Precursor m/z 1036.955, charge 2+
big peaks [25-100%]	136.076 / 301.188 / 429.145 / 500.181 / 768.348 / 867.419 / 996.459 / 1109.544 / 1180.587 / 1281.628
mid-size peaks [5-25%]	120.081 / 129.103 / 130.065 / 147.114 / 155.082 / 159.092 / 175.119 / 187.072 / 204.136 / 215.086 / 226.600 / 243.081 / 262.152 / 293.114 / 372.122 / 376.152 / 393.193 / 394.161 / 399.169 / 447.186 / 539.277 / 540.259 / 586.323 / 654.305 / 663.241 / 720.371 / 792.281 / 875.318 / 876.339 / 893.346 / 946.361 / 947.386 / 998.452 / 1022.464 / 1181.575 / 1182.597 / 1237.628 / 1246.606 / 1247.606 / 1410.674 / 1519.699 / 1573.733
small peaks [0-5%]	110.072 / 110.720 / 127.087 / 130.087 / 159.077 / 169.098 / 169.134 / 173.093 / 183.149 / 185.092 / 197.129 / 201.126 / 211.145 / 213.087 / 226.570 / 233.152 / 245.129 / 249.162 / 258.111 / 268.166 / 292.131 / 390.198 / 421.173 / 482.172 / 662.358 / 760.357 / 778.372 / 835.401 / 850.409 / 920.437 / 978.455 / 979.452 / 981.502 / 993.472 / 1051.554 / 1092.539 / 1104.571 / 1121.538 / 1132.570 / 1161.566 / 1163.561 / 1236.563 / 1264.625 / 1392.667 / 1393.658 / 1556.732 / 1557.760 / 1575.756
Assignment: C(+39.99)VEGAYETAIEVNNFMSR (prob. 0.75)
What each peak is: 120.081 (immonium F), 136.076 (immonium Y), 155.082 (int TA-H2O), 159.077 (int EG-CO), 173.093 (int TA), 175.119 (y1), 187.072 (int EG), 215.086 (a2), 243.081 (b2), 258.111 (int EGA), 262.152 (y2), 292.131 (int GAY), 293.114 (int YE), 372.122 (b3), 376.152 (int YET-H2O), 393.193 (y3), 394.161 (int YET), 421.173 (int EGAY), 429.145 (b4), 482.172 (b5-H2O), 500.181 (b5), 540.259 (y4), 654.305 (y5), 663.241 (b6), 768.348 (y6), 778.372 (y13-H2O²⁺), 792.281 (b7), 867.419 (y7), 875.318 (b8-H2O), 893.346 (b8), 946.361 (b9-H2O), 978.455 (y8-H2O), 979.452 (y8-H2O 13C), 996.459 (y8), 1109.544 (y9), 1163.561 (y10-NH3), 1180.587 (y10), 1281.628 (y11), 1392.667 (y12-H2O), 1393.658 (y12-NH3), 1410.674 (y12), 1573.733 (y13)

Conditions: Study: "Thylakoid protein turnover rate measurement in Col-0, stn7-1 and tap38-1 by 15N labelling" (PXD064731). The origin of the sample is Arabidopsis thaliana. Experimental condition: strain: Col-0; genotype: wild type; treatment: 15N metabolic labelling. The digestion used trypsin. Fragmentation by HCD; spectra measured on Orbitrap Exploris 240.